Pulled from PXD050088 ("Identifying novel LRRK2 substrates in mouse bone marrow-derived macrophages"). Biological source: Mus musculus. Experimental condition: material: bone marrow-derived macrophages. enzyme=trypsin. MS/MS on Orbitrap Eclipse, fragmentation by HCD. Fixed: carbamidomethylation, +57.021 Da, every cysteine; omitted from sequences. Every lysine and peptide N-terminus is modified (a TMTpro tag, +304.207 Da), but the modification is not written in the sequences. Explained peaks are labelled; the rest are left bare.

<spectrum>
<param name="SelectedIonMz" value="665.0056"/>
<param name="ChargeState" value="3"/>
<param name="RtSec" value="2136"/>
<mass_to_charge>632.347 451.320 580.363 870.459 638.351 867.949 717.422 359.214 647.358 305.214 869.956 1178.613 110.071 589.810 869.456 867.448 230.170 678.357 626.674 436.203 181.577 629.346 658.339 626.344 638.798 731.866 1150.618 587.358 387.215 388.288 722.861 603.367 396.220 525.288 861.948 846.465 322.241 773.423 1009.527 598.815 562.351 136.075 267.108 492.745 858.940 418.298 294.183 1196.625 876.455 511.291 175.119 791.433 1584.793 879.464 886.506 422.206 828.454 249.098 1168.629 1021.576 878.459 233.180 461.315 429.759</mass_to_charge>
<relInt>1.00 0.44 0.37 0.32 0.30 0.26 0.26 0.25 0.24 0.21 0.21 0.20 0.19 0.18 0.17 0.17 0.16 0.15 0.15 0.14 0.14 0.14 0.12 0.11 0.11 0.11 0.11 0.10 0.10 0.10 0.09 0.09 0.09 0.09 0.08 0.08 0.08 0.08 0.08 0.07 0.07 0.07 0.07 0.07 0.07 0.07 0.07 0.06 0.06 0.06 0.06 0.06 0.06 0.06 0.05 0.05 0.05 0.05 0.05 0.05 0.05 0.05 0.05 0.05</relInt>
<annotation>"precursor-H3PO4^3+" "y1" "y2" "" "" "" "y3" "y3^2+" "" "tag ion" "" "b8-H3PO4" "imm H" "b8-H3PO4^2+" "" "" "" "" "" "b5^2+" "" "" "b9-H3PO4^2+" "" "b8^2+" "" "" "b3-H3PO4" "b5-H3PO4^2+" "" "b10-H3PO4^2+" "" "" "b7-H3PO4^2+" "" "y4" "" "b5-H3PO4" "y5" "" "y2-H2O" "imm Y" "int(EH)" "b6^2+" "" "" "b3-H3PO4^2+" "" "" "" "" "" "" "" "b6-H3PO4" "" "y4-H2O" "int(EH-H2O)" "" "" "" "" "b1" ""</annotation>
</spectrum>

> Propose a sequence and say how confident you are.
RGS(ph)GELYEHEK
Est. probability: 99%

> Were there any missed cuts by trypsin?
1, namely after R1.

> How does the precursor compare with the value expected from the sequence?
The m/z should be 665.0060 in theory, so the error is -0.7 ppm.

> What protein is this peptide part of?
Phosphatidylinositol 4,5-bisphosphate 3-kinase catalytic subunit delta isoform (Pik3cd, O35904), residues 517 to 527; number of other genes with the same peptide: 1.